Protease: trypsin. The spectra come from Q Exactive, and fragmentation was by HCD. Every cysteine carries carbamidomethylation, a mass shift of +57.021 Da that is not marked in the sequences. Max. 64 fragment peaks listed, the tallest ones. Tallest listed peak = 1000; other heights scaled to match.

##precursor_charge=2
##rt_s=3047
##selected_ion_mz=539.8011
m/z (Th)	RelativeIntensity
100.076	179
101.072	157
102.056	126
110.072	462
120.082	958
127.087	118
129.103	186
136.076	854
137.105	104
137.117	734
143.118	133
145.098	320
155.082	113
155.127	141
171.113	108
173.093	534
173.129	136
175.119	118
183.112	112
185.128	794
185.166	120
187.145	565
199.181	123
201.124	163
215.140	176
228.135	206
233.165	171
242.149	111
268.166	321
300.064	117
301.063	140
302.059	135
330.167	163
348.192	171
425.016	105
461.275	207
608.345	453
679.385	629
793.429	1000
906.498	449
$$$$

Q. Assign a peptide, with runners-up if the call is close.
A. ATLNAFLYR(+10) 99%

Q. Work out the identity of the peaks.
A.
ion	m/z
Imm-F	120.082
Imm-Y	136.076
a2	145.098
b2-H2O	155.082
b2	173.093
y1	185.128
int. TL-CO	187.145
int. TL	215.140
int. LN	228.135
b3-H2O	268.166
y2	348.192
y3	461.275
y4	608.345
y5	679.385
y6	793.429
y7	906.498

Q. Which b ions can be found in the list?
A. b2.